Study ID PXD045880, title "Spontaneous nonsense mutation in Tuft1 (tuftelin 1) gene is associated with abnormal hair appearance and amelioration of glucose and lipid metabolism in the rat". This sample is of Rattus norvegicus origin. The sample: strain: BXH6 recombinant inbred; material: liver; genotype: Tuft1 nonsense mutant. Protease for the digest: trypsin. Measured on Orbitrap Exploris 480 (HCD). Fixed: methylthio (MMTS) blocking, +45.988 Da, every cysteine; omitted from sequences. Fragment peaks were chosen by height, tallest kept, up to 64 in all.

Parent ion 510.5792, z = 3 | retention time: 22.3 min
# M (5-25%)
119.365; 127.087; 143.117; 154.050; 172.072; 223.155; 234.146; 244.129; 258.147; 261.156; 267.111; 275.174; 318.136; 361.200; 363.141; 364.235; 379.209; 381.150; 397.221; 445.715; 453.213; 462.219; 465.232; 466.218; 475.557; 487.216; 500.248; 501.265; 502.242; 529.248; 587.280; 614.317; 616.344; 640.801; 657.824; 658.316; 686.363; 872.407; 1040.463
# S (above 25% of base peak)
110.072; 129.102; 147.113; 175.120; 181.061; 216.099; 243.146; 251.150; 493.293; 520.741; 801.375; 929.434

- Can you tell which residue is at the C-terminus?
  Lysine, i.e. K.

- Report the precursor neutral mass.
  M = (m/z − 1.00728) × 3 = 1528.716 Da.

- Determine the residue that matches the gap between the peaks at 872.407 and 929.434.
  Measured gap 57.027 versus residue mass 57.021: a match to glycine (G).

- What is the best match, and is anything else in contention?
  1. SQSGLQGADVSHESK (confidence 99%)

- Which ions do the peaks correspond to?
  110.072 [imm(H)], 129.102 [y1-H2O], 147.113 [y1], 216.099 [b2], 234.146 [y2], 258.147 [int(SGL)], 453.213 [int(VSHE)], 500.248 [y4], 520.741 [y10-NH3++], 529.248 [y10++], 587.280 [y5], 657.824 [y13++], 658.316 [b7], 801.375 [y7], 872.407 [y8], 929.434 [y9], 1040.463 [y10-NH3]

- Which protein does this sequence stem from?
  A-kinase anchoring protein 9 (Akap9, A0A0G2K548), residues 1272 to 1286 (other genes whose proteins hold it: 1).

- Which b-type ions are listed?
  b2 and b7.